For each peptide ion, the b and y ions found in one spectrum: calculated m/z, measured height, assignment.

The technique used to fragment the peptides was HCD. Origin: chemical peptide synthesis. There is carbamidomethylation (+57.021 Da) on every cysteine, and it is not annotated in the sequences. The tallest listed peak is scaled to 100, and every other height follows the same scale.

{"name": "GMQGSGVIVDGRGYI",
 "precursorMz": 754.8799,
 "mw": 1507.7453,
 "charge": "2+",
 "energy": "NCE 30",
 "mass": [189.069, 317.128, 565.309, 617.271, 680.336, 779.405, 892.489, 991.557, 1048.579, 1135.611, 1192.632],
 "intensity": [15.0, 12.3, 36.3, 8.0, 48.2, 62.4, 100.0, 26.5, 50.7, 31.3, 72.0],
 "ion": ["b2+", "b3+", "y5+", "b7+", "y6+", "y7+", "y8+", "y9+", "y10+", "y11+", "y12+"]}

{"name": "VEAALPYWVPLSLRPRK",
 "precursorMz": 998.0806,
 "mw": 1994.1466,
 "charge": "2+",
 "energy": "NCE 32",
 "mass": [147.113, 229.118, 300.155, 371.193, 400.267, 483.814, 484.277, 556.368, 581.329, 626.388, 669.452, 744.393, 756.446, 812.988, 848.506, 869.568, 884.025, 925.028, 930.472, 948.546, 966.621, 1029.540, 1065.689, 1251.768, 1414.832, 1511.885, 1595.894, 1624.969],
 "intensity": [5.4, 42.3, 97.6, 100.0, 23.2, 6.5, 15.5, 2.5, 3.9, 3.5, 2.0, 3.3, 88.0, 18.4, 7.4, 2.3, 60.6, 10.3, 4.2, 7.3, 56.4, 6.5, 16.6, 8.4, 7.4, 74.5, 6.2, 3.0],
 "ion": ["y1+", "b2+", "b3+", "b4+", "y3+", "y8++", "b5+", "y4+", "b6+", "y10++", "y5+", "b7+", "y12++", "y13++", "y14++", "y7+", "y15++", "b16++", "b8+", "y16++", "y8+", "b9+", "y9+", "y10+", "y11+", "y12+", "b14+", "y13+"]}

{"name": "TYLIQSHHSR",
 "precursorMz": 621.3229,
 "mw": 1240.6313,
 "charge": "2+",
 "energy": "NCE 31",
 "mass": [175.119, 262.151, 265.118, 378.202, 399.210, 432.725, 489.267, 536.269, 570.799, 623.301, 751.359, 864.443, 977.528],
 "intensity": [13.9, 33.9, 100.0, 63.7, 18.5, 11.6, 43.7, 37.3, 15.7, 77.1, 97.3, 72.4, 62.6],
 "ion": ["y1+", "y2+", "b2+", "b3+", "y3+", "y7++", "y8++", "y4+", "y9++", "y5+", "y6+", "y7+", "y8+"]}

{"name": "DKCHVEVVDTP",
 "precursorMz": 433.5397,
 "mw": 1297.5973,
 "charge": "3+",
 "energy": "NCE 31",
 "mass": [116.071, 217.118, 244.129, 385.169, 434.703, 484.237, 541.219, 541.750, 640.287, 769.330, 868.398, 1082.494],
 "intensity": [100.0, 4.5, 2.1, 20.8, 19.8, 3.1, 7.3, 8.2, 5.2, 13.5, 10.4, 5.1],
 "ion": ["y1+", "y2+", "b2+", "b6++", "b7++", "b8++", "b4+", "b9++", "b5+", "b6+", "b7+", "b9+"]}

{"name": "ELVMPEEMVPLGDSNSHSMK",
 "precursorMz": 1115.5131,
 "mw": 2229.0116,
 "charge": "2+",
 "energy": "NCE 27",
 "mass": [243.134, 278.153, 342.202, 365.185, 473.243, 502.244, 586.772, 703.319, 790.351, 828.381, 879.395, 905.378, 944.916, 959.421, 962.400, 994.450, 1042.460, 1058.490, 1075.484, 1155.542, 1172.536, 1271.605, 1402.645, 1531.688, 1660.731, 1757.783, 1888.824],
 "intensity": [22.1, 1.4, 35.0, 2.6, 3.3, 2.0, 1.3, 1.3, 7.5, 5.3, 27.2, 2.1, 15.5, 7.8, 8.6, 2.6, 1.4, 6.8, 2.5, 5.7, 100.0, 14.2, 7.3, 2.8, 3.1, 31.2, 2.2],
 "ion": ["b2+", "y2+", "b3+", "y3+", "b4+", "y4+", "y11++", "y6+", "y7+", "b7+", "y16++", "y8+", "y17++", "b8+", "y9+", "y18++", "b19++", "b9+", "y10+", "b10+", "y11+", "y12+", "y13+", "y14+", "y15+", "y16+", "y17+"]}

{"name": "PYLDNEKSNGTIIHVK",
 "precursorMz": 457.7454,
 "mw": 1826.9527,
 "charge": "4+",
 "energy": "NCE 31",
 "mass": [147.113, 192.124, 246.181, 248.666, 261.123, 305.208, 374.207, 383.240, 384.242, 474.227, 489.234, 496.324, 523.286, 531.249, 548.827, 603.277, 609.408, 670.370, 727.884, 732.320],
 "intensity": [37.2, 11.0, 26.4, 15.4, 50.0, 13.4, 15.9, 77.9, 16.2, 8.1, 26.6, 100.0, 9.9, 7.1, 7.4, 10.0, 58.6, 10.8, 30.2, 15.9],
 "ion": ["y1+", "y3++", "y2+", "y4++", "b2+", "y5++", "b3+", "y3+", "y7++", "b8++", "b4+", "y4+", "y14+++", "b9++", "y10++", "b5+", "y5+", "y12++", "y13++", "b6+"]}

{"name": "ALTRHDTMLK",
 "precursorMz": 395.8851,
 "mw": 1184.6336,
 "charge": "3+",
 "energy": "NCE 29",
 "mass": [147.113, 185.128, 260.197, 290.172, 304.160, 347.685, 372.689, 391.237, 398.209, 442.277, 450.740, 463.729, 492.285, 501.263, 557.805, 607.312, 694.363, 744.371, 795.411, 926.451],
 "intensity": [64.2, 15.5, 34.6, 2.7, 1.7, 16.6, 2.4, 7.0, 46.9, 5.1, 5.9, 5.2, 23.0, 100.0, 43.6, 9.6, 6.5, 6.2, 11.8, 7.7],
 "ion": ["y1+", "b2+", "y2+", "b5++", "y5++", "b6++", "y6++", "y3+", "b7++", "b4+", "y7++", "b8++", "y4+", "y8++", "y9++", "y5+", "b6+", "y6+", "b7+", "b8+"]}

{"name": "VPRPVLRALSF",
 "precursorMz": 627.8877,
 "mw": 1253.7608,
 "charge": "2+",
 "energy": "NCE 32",
 "mass": [166.086, 197.128, 253.118, 353.230, 409.772, 445.290, 451.777, 501.832, 529.827, 545.348, 549.351, 578.353, 593.341, 662.435, 706.425, 902.546],
 "intensity": [26.1, 5.5, 24.9, 29.5, 18.0, 3.9, 6.2, 7.3, 22.9, 19.3, 3.5, 21.8, 4.8, 7.0, 4.1, 100.0],
 "ion": ["y1+", "b2+", "y2+", "b3+", "b7++", "b8++", "y8++", "b9++", "y9++", "b10++", "b5+", "y10++", "y5+", "b6+", "y6+", "y8+"]}

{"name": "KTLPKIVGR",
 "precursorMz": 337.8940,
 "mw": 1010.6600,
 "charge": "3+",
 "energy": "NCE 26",
 "mass": [166.108, 175.119, 222.650, 230.150, 232.140, 284.694, 286.698, 331.209, 335.224, 341.237, 343.234, 390.771, 391.766, 440.287, 442.290, 444.293, 568.382, 572.388, 669.441, 681.466],
 "intensity": [1.0, 8.6, 10.7, 1.3, 25.7, 2.0, 2.4, 100.0, 58.8, 3.5, 6.0, 0.5, 10.0, 4.2, 26.0, 56.2, 14.0, 9.4, 26.2, 0.6],
 "ion": ["y3++", "y1+", "y4++", "b2+", "y2+", "b5++", "y5++", "y3+", "y6++", "b6++", "b3+", "b7++", "y7++", "b4+", "y8++", "y4+", "b5+", "y5+", "y6+", "b6+"]}

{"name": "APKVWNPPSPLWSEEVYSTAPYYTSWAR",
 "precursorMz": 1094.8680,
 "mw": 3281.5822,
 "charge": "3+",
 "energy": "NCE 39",
 "mass": [169.097, 175.119, 246.156, 297.192, 396.261, 397.221, 432.235, 519.267, 522.251, 537.790, 582.340, 620.315, 687.372, 696.383, 783.378, 793.436, 890.488, 946.442, 977.520, 1043.495, 1114.532, 1187.657, 1215.579, 1302.611, 1373.736, 1465.675, 1564.743, 1693.786],
 "intensity": [11.3, 28.8, 10.5, 16.6, 22.4, 13.4, 9.3, 13.7, 2.9, 1.8, 10.8, 16.5, 3.7, 34.6, 19.7, 6.6, 2.0, 10.4, 6.9, 100.0, 28.3, 8.5, 18.8, 31.6, 3.3, 26.6, 5.9, 2.5],
 "ion": ["b2+", "y1+", "y2+", "b3+", "b4+", "b7++", "y3+", "y4+", "y8++", "b10++", "b5+", "y5+", "b12++", "b6+", "y6+", "b7+", "b8+", "y7+", "b9+", "y8+", "y9+", "b11+", "y10+", "y11+", "b12+", "y12+", "y13+", "y14+"]}

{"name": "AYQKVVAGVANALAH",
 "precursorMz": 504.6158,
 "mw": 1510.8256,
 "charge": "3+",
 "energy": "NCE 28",
 "mass": [156.077, 227.114, 235.108, 263.143, 295.668, 298.661, 340.198, 345.203, 348.195, 363.166, 376.706, 380.721, 409.232, 411.235, 458.766, 491.261, 494.285, 525.278, 551.306, 575.341, 586.825, 590.330, 596.315, 639.370, 689.398, 695.383, 720.902, 752.405, 760.435, 817.457, 823.442, 916.525, 922.510, 987.562, 1021.579],
 "intensity": [50.8, 41.7, 17.2, 5.8, 1.4, 11.0, 23.9, 2.2, 4.8, 7.1, 2.7, 2.5, 12.1, 30.2, 8.3, 5.1, 2.3, 66.7, 1.9, 7.8, 4.2, 19.7, 100.0, 10.2, 17.1, 5.9, 3.1, 22.0, 10.6, 89.5, 12.5, 27.8, 4.4, 4.9, 2.0],
 "ion": ["y1+", "y2+", "b2+", "y5++", "b5++", "y6++", "y3+", "b6++", "y7++", "b3+", "y8++", "b7++", "b8++", "y4+", "b9++", "b4+", "b10++", "y5+", "b11++", "y12++", "b12++", "b5+", "y6+", "y13++", "b6+", "y7+", "y14++", "y8+", "b7+", "b8+", "y9+", "b9+", "y10+", "b10+", "y11+"]}

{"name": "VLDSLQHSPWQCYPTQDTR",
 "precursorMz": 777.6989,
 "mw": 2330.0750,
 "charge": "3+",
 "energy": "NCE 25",
 "mass": [175.119, 213.160, 276.167, 328.187, 359.180, 391.194, 397.214, 415.219, 440.712, 489.256, 519.252, 520.727, 582.296, 584.756, 620.300, 646.325, 677.796, 717.353, 726.322, 726.340, 769.838, 793.420, 807.872, 838.368, 880.416, 902.397, 958.939, 1002.455, 1040.447, 1059.969, 1116.511, 1163.584, 1168.505, 1291.643, 1451.637, 1538.669, 1614.737],
 "intensity": [0.8, 16.7, 14.5, 4.7, 16.4, 3.6, 0.9, 2.7, 6.4, 2.7, 3.0, 3.6, 7.3, 2.3, 5.6, 17.7, 1.0, 100.0, 22.9, 22.9, 3.1, 2.6, 6.5, 5.2, 30.1, 3.8, 3.8, 11.7, 32.6, 46.9, 7.3, 12.3, 6.5, 8.0, 8.3, 2.2, 4.9],
 "ion": ["y1+", "b2+", "y2+", "b3+", "y6++", "y3+", "b7++", "b4+", "y7++", "b9++", "y4+", "y8++", "b10++", "y9++", "y5+", "b11++", "y10++", "y6+", "y11++", "b12++", "y12++", "b7+", "b13++", "y13++", "y7+", "y14++", "y15++", "y16++", "y8+", "y17++", "y18++", "b10+", "y9+", "b11+", "y11+", "y12+", "b13+"]}